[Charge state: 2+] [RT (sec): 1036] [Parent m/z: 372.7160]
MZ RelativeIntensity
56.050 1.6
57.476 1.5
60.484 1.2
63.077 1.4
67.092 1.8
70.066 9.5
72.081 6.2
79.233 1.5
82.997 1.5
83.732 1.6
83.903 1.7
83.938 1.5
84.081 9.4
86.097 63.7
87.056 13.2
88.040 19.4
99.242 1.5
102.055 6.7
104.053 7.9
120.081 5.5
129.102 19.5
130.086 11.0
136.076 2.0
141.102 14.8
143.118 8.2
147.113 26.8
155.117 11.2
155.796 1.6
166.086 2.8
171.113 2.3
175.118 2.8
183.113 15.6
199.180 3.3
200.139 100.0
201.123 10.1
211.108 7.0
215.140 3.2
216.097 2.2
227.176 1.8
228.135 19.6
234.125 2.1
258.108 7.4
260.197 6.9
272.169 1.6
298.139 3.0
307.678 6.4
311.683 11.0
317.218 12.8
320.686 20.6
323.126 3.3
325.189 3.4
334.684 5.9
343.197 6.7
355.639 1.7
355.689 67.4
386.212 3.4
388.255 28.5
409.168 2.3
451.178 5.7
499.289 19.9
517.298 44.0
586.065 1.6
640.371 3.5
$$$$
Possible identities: {"NIEAGIK": 0.95}
PTMs: none
Elemental formula: C32H57N9O11
Theoretical neutral mass: 743.4178 Da
Error: -0.4 ppm
Backbone bonds with an ion: 5 of 6
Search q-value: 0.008
Protein match: Malate dehydrogenase, mitochondrial (PSYICH_LOCUS1346, A0A9P0CJV0)
Location: 325-331
Order taken from the database: N1-I2
Fragment assignments: 84.081 = imm(K-NH3), 86.097 = imm(L/I), 87.056 = a1, 102.055 = imm(E), 129.102 = y1-H2O, 130.086 = y1-NH3, 143.118 = internal GI-CO, 147.113 = y1, 171.113 = internal GI, 200.139 = a2, 211.108 = b2-NH3, 228.135 = b2, 258.108 = internal EAG, 260.197 = y2, 317.218 = y3, 388.255 = y4, 499.289 = y5-H2O, 517.298 = y5

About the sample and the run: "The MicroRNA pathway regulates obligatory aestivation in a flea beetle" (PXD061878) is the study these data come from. The sample material stems from Psylliodes chrysocephalus. Sample details: material: whole body, adult females (pool of 4). Proteolysis was carried out with trypsin. Note that the data were acquired on Q Exactive with HCD fragmentation.